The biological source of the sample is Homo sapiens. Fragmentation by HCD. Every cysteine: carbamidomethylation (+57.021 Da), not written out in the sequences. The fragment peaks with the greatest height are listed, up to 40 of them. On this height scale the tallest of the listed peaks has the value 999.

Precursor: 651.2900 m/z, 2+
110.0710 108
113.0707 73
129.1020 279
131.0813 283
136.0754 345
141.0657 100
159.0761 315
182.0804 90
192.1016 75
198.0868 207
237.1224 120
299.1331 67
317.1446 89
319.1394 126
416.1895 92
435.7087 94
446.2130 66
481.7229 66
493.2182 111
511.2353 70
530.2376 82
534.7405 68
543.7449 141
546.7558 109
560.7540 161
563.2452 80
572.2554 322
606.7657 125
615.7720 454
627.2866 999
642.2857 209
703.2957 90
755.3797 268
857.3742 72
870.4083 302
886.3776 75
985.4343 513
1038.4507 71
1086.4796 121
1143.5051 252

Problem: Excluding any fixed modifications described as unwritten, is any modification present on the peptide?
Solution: The answer is yes: deamidation on N5.

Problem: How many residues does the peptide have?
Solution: 13 residues in total.

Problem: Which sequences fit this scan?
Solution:
#1 ASGTN[Deamidated]DKPGGPHY, 99%

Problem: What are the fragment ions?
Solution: immonium H = 110.0710 | a(2) = 131.0813 | immonium Y = 136.0754 | b(2)-H2O = 141.0657 | b(2) = 159.0761 | y(1) = 182.0804 | b(3)-H2O = 198.0868 | b(4)-H2O = 299.1331 | b(4) = 317.1446 | y(2) = 319.1394 | y(3) = 416.1895 | y(8)^2 = 435.7087 | internal PGGPH = 446.2130 | y(9)^2 = 493.2182 | y(5) = 530.2376 | y(10)-H2O^2 = 534.7405 | y(10)^2 = 543.7449 | b(12)^2 = 560.7540 | y(11)-H2O^2 = 563.2452 | y(11)^2 = 572.2554 | y(12)-H2O^2 = 606.7657 | y(12)^2 = 615.7720 | y(6) = 627.2866 | prec-H2O^2 = 642.2857 | y(7) = 755.3797 | y(8) = 870.4083 | y(9) = 985.4343 | y(10) = 1086.4796 | y(11) = 1143.5051

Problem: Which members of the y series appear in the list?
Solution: y1, y2, y3, y5, y6, y7, y8, y9, y10, y11 and y12.

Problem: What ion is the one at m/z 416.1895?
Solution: You are looking at y(3) at m/z 416.1895, which corresponds to the last 3 residues (PHY), charge 1+.

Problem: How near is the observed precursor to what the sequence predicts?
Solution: That is an error of -2.3 ppm, since the calculated m/z is 651.2915.